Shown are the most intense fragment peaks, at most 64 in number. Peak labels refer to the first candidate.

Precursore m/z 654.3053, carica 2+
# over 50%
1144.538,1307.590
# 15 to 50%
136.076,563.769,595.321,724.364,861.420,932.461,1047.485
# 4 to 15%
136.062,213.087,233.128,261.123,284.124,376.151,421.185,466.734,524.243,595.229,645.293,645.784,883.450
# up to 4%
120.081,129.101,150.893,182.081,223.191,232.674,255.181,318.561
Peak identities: 182.081 is y1 +Y, 595.321 is y5, 724.364 is y6 +E, 861.420 is y7 +H, 932.461 is y8 +A, 466.734 is y8^2, 1047.485 is y9 +D, 524.243 is y9^2, 1144.538 is y10 +P, 261.123 is b2 +YP, 376.151 is b3 +D, 563.769 is b10^2, 233.128 is a2, 645.293 is precursor-H2O^2, 645.784 is precursor-NH3^2, 213.087 is PD internal, 284.124 is PDA internal, 421.185 is PDAH internal, 136.076 is imm(Y)
Possible peptides:
* YPDAHEGRLSY	99%
PTMs: none | Monoisotopic mass: 1306.5942 Da | Mass error: +1.4 ppm | Matched intensity: 69% | Bonds covered: 7 of 10 | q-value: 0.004 | Organism: Homo sapiens | Precursor neutral mass: 1306.596 Da | Residues whose order the peaks leave open: G7-S10

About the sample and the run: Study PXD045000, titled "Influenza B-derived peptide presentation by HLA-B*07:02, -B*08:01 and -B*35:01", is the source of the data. The sample was taken from Homo sapiens. Sample details: strain: C1R.B*35:01; material: B-lymphoblastoid cells; genotype: transfected with HLA-B*35:01; treatment: uninfected; extract: HLA class I peptides immunopurified with W6/32 antibody; fraction: pool 3. The spectra come from peptides that were not subjected to protease digestion. Spectra from Q Exactive.